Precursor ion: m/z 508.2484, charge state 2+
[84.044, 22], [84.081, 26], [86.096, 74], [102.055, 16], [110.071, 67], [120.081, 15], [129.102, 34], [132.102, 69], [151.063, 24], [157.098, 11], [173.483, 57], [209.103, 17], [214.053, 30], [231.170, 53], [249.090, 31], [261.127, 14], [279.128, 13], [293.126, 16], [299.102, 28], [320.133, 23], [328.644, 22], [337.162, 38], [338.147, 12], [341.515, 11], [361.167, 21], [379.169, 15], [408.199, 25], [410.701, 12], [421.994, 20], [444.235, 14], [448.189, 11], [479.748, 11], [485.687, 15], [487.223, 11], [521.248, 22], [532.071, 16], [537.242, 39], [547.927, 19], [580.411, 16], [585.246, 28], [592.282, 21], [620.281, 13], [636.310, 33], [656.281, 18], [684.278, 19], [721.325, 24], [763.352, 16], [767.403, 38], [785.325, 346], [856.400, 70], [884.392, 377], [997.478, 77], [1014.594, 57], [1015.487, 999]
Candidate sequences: {"TM[+15.9949]AQHAEVL": "99%"}
Modifications: oxidation on M2
Elemental formula: C42H70N12O15S
Mass error: +1.8 ppm
Explained intensity: 78%
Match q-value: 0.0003
Protein match: Histone-arginine methyltransferase CARM1 (CARM1, Q86X55)
Protein positions: 217-225
Peak annotations: 132.102: y1; 231.170: y2; 767.403: y7; 249.090: b2; 448.189: b4; 585.246: b5; 293.126: b5 2+; 656.281: b6; 328.644: b6 2+; 785.325: b7; 884.392: b8; 521.248: b5-CH4SO; 592.282: b6-CH4SO; 721.325: b7-CH4SO; 856.400: a8; 1015.487: precursor; 320.133: internal HAE-H2O; 337.162: internal AQH; 338.147: internal HAE; 408.199: internal AQHA; 84.044: immonium E-H2O; 86.096: immonium L/I; 102.055: immonium E; 110.071: immonium H

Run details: The biological material was derived from Homo sapiens. Recorded for this sample: run type: fraction series; strain: SK-N-MC expressing HLA-A*02:01; material: cells; health: Ewing sarcoma; treatment: untreated; extract: HLA class I peptides (bb7.2 immunoprecipitation); fraction: 5. Digestion enzyme: none used. Measured on Orbitrap Fusion.